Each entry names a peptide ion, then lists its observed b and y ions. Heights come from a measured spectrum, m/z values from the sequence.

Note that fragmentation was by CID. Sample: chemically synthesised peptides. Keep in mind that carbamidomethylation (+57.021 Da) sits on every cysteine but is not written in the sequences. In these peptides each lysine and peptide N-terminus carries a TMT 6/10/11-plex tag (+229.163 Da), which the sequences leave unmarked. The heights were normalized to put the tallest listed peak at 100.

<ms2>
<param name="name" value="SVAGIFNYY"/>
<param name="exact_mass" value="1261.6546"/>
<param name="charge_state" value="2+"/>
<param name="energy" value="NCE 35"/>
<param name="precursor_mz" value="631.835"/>
<productMz>345.145 416.271 459.187 487.308 544.329 606.256 657.413 804.482 847.398 918.525 1081.588</productMz>
<intensity>23 8 12 8 4 42 100 27 8 69 8</intensity>
<assignment>"y2+" "b2+" "y3+" "b3+" "b4+" "y4+" "b5+" "b6+" "y7+" "b7+" "b8+"</assignment>
</ms2>

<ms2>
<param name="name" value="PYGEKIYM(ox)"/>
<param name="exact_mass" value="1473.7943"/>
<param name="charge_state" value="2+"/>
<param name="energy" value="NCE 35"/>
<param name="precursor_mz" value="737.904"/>
<productMz>329.117 490.286 517.308 547.308 573.850 574.797 655.381 676.350 799.459 985.523 1033.608 1146.692 1148.586 1309.756</productMz>
<intensity>2 8 19 3 52 6 100 14 7 6 2 3 3 1</intensity>
<assignment>"y2+" "b2+" "b5++" "b3+" "b6++" "y7++" "b7++" "b4+" "y4+" "y6+" "b5+" "b6+" "y7+" "b7+"</assignment>
</ms2>

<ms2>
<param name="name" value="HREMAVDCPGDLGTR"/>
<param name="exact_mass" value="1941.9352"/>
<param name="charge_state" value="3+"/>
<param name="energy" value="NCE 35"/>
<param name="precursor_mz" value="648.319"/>
<productMz>326.690 333.188 358.190 367.229 392.210 427.729 446.272 477.263 534.777 561.299 614.792 618.321 691.829 715.373 749.342 788.864 805.884 834.395 854.450 875.404 884.919 953.519 990.431 1068.546</productMz>
<intensity>2 1 2 1 2 6 40 4 100 2 8 4 2 13 39 1 2 3 2 28 2 2 3 4</intensity>
<assignment>"b3++" "y3+" "y7++" "b1+" "b4++" "b5++" "y4+" "b6++" "b7++" "y5+" "b8++" "y6+" "b10++" "y7+" "b11++" "y14++" "b12++" "b13++" "b5+" "y8+" "b14++" "b6+" "y9+" "b7+"</assignment>
</ms2>

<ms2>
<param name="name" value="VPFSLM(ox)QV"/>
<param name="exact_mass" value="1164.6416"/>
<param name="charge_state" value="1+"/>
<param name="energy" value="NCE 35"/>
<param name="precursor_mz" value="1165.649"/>
<productMz>329.239 393.180 573.360 593.296 660.392 773.476 837.417 920.511 1048.570</productMz>
<intensity>2 3 7 3 9 65 100 12 25</intensity>
<assignment>"b1+" "y3+" "b3+" "y5+" "b4+" "b5+" "y7+" "b6+" "b7+"</assignment>
</ms2>

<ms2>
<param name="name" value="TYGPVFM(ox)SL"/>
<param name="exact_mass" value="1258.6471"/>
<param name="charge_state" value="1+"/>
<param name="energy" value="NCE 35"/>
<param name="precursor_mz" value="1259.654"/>
<productMz>494.281 513.238 551.303 648.355 709.359 747.424 766.380 894.492 929.444 1041.528 1128.560</productMz>
<intensity>25 3 25 4 15 73 20 100 27 53 41</intensity>
<assignment>"b2+" "y4+" "b3+" "b4+" "y6+" "b5+" "y7+" "b6+" "y8+" "b7+" "b8+"</assignment>
</ms2>

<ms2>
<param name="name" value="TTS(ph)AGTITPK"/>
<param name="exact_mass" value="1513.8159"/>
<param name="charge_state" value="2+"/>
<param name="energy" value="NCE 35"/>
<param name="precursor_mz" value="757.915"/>
<productMz>331.218 376.276 432.266 473.328 574.376 599.264 670.301 687.460 727.323 788.508 845.529 916.567 941.454 1042.502 1139.555</productMz>
<intensity>2 14 4 28 15 1 2 100 6 2 6 14 2 2 3</intensity>
<assignment>"b1+" "y1+" "b2+" "y2+" "y3+" "b3+" "b4+" "y4+" "b5+" "y5+" "y6+" "y7+" "b7+" "b8+" "b9+"</assignment>
</ms2>

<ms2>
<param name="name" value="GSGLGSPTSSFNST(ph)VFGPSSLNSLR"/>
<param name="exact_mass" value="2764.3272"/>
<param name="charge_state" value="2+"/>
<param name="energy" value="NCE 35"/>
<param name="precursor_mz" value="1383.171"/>
<productMz>431.245 489.278 544.329 601.351 602.362 679.329 688.383 689.394 722.845 776.426 779.867 785.435 853.401 873.479 886.483 896.917 930.500 940.433 973.515 990.957 1039.483 1060.547 1077.569 1082.999 1111.510 1168.052 1176.637 1196.563 1207.616 1240.079 1321.659 1357.651 1408.691 1444.683 1558.726 1589.705 1688.773 1705.795 1792.827 1835.841 1879.859 1892.863 1980.906 1989.916</productMz>
<intensity>5 6 18 16 18 1 37 16 3 3 4 8 3 37 15 5 76 6 19 4 6 21 100 7 8 4 88 8 20 8 46 6 14 8 6 7 7 4 5 17 5 10 15 1</intensity>
<assignment>"b3+" "y4+" "b4+" "b5+" "y5+" "y12++" "b6+" "y6+" "y13++" "y7+" "y14++" "b7+" "y15++" "y8+" "b8+" "y16++" "y9+" "y17++" "b9+" "y18++" "y19++" "b10+" "y10+" "y20++" "y21++" "y22++" "y11+" "y23++" "b11+" "y24++" "b12+" "y12+" "b13+" "y13+" "y14+" "b14+" "b15+" "y15+" "y16+" "b16+" "y17+" "b17+" "y18+" "b18+"</assignment>
</ms2>

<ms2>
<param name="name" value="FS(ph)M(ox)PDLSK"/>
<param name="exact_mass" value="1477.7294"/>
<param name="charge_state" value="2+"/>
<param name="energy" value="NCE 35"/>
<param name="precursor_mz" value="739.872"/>
<productMz>376.276 377.239 463.308 544.237 551.756 576.392 691.272 788.325 903.352 935.507</productMz>
<intensity>2 2 1 2 1 9 100 10 4 5</intensity>
<assignment>"y1+" "b1+" "y2+" "b2+" "y7++" "y3+" "b3+" "b4+" "b5+" "y6+"</assignment>
</ms2>

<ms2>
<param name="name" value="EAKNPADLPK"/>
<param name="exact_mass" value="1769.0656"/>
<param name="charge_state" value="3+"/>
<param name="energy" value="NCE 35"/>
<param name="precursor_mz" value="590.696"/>
<productMz>188.642 237.168 359.213 376.276 394.258 430.250 435.268 451.279 473.328 492.290 499.805 535.324 586.413 592.837 649.379 670.919 697.906 701.440 706.437 772.477 787.508 869.529 901.551 983.572 1184.668 1297.752</productMz>
<intensity>2 2 15 100 12 9 3 89 99 2 21 51 9 17 80 9 3 24 27 10 5 21 9 3 6 4</intensity>
<assignment>"y1++" "y2++" "b1+" "y1+" "b3++" "b2+" "y6++" "b4++" "y2+" "y7++" "b5++" "b6++" "y3+" "b7++" "b8++" "y8++" "b9++" "y4+" "y9++" "y5+" "b3+" "y6+" "b4+" "y7+" "b7+" "b8+"</assignment>
</ms2>

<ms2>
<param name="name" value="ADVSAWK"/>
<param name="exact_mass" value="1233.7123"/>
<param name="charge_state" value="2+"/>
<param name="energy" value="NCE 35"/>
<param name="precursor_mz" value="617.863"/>
<productMz>301.207 376.276 416.234 515.303 562.355 602.335 633.392 673.372 720.424 819.493 859.451 934.520</productMz>
<intensity>11 28 100 24 34 23 18 27 55 86 19 27</intensity>
<assignment>"b1+" "y1+" "b2+" "b3+" "y2+" "b4+" "y3+" "b5+" "y4+" "y5+" "b6+" "y6+"</assignment>
</ms2>